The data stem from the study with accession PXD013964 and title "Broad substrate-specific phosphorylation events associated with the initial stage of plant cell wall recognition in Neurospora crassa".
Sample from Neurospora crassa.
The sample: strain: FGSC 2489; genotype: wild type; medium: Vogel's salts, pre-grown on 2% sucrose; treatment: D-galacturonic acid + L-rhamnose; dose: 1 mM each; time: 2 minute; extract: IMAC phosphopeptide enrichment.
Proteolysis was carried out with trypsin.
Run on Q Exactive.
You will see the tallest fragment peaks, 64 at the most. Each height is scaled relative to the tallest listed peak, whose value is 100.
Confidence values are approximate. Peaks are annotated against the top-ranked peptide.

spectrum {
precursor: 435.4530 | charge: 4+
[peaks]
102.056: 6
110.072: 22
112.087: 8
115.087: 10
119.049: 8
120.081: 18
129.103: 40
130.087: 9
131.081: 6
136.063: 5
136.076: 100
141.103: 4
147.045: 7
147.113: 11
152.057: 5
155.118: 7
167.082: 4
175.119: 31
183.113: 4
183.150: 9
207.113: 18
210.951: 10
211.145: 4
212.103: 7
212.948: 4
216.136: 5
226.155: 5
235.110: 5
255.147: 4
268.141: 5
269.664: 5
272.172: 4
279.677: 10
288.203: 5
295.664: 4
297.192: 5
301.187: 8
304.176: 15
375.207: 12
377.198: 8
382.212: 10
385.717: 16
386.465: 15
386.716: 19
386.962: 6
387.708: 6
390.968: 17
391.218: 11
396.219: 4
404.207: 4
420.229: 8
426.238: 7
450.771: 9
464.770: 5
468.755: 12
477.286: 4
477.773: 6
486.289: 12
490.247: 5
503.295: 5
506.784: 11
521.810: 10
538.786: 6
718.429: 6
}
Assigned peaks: 175.12 is y(1); 288.20 is y(2); 279.68 is y(4)^2; 385.72 is y(6)^2; 269.66 is b(4)^2; 420.23 is y(7)-H3PO4^2; 468.76 is y(8)-H3PO4^2; 268.14 is b(2)-NH3; 304.18 is b(5)-H3PO4^2; 112.09 is immonium R-NH3
First choice: QRPRS[Phospho]PS[Phospho]PDRNIR (confidence 99%)
Intensity explained: 17%
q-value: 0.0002
Protein match: DUF8035 domain-containing protein (NCU00627, Q7SI25)
Position in protein: 162-174
Order not shown by the fragments: Q1-R4, S5-S7, P8-D9, R10-N11